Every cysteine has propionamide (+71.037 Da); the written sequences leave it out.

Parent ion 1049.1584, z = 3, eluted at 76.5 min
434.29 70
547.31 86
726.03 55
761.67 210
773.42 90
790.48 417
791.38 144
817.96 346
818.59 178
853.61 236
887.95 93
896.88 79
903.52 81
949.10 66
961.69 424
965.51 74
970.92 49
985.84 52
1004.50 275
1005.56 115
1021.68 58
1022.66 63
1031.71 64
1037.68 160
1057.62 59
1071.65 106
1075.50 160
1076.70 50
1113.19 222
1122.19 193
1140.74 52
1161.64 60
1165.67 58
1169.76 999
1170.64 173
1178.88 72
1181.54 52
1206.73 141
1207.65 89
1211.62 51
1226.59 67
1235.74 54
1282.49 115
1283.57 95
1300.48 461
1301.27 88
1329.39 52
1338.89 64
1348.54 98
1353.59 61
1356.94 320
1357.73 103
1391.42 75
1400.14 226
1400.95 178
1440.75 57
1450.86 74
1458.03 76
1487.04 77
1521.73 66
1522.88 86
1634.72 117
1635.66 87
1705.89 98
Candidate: M(ox)GPGIMNTFTDTPAAIASFMATLNEISDGR
Match probability: 60%
Other contenders: MGPGIM(ox)NTFTDTPAAIASFMATLNEISDGR [35%]
The doubt is over which residue is modified.
Precursor neutral mass: 3144.453 Da
Marked peaks (best match):
m/z 434.29: y4
m/z 547.31: y5
m/z 761.67: b15²⁺
m/z 773.42: y7-NH3
m/z 790.48: y7
m/z 791.38: y7 isotope
m/z 817.96: b16²⁺
m/z 853.61: b17²⁺
m/z 887.95: b18-H2O²⁺
m/z 896.88: b18²⁺
m/z 903.52: y8
m/z 961.69: b19-H2O²⁺
m/z 965.51: b9
m/z 1004.50: y9
m/z 1005.56: y9 isotope
m/z 1031.71: y20-H2O²⁺
m/z 1057.62: y10-H2O
m/z 1071.65: b21²⁺
m/z 1075.50: y10
m/z 1076.70: y10 isotope
m/z 1113.19: b22-H2O²⁺
m/z 1122.19: b22²⁺
m/z 1169.76: b23-H2O²⁺
m/z 1178.88: b23²⁺
m/z 1181.54: b11
m/z 1206.73: y11
m/z 1207.65: y11 isotope
m/z 1226.59: b24-H2O²⁺
m/z 1235.74: b24²⁺
m/z 1282.49: b12
m/z 1283.57: b12 isotope
m/z 1300.48: b25²⁺
m/z 1353.59: y12
m/z 1356.94: b26²⁺
m/z 1400.14: b27²⁺
m/z 1440.75: y13
m/z 1450.86: b14
m/z 1521.73: b15
m/z 1634.72: b16
m/z 1635.66: b16 isotope
m/z 1705.89: b17

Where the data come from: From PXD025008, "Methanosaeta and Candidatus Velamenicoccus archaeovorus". Experimental condition: run type: fraction series; organism: Methanosaeta and Candidatus Velamenicoccus archaeovorus (enrichment culture); material: cells; medium: methanogenic medium with limonene as carbon source; fraction: gel slice 10. Proteins were digested with trypsin. The instrument was LTQ Orbitrap Velos, and the fragmentation method was CID. Fragment m/z values are accurate only to about 0.5.